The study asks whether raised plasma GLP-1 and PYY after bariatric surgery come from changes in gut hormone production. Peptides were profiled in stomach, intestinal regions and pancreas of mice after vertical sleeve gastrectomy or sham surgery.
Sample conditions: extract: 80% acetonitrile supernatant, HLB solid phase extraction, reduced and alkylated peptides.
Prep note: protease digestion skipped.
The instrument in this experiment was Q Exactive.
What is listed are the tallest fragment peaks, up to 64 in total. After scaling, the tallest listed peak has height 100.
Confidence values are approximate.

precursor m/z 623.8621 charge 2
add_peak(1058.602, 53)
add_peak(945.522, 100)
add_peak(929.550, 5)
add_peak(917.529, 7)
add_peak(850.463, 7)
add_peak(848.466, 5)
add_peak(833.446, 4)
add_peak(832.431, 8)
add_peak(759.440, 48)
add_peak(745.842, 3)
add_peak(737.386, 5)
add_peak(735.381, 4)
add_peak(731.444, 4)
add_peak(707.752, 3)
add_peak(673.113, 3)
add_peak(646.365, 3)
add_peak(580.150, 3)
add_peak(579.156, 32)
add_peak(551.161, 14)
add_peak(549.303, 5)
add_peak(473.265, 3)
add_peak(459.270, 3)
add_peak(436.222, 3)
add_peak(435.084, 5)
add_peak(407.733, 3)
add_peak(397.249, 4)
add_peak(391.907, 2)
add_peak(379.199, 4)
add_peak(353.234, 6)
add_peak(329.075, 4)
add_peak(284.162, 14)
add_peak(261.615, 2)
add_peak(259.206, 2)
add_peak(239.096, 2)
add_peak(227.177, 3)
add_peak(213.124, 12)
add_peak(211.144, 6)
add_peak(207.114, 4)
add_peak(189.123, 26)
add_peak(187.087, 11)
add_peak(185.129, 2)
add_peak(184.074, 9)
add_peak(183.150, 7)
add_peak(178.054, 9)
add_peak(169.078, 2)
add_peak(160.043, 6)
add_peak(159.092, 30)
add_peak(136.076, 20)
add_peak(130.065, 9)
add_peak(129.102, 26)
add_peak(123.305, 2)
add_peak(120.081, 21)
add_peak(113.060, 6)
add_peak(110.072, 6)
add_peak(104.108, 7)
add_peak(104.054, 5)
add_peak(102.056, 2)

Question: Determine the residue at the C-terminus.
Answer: G, glycine.

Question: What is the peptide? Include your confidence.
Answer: IPPPSGPLWILG [99%]

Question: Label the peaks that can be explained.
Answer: {"W immonium": 159.092, "a2": 183.150, "y2": 189.123, "b2": 211.144, "internal-IL": 227.177, "internal-PPPS": 379.199, "internal-PPPSG": 436.222, "b6": 549.303, "a8": 731.444, "b8": 759.440, "a9": 917.529, "b9": 945.522, "b10": 1058.602}

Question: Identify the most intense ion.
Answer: The annotation at m/z 945.522 is b9, which stands for the first 9 residues (IPPPSGPLW), charge 1+.

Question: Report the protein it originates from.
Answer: Cathepsin D (Ctsd, P18242), residues 373 to 384.

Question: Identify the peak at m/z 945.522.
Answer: The peak at m/z 945.522 is b9: the first 9 residues (IPPPSGPLW), charge 1+.

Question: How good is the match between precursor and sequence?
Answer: The calculated value is m/z 623.8633, and the resulting error is -2.0 ppm.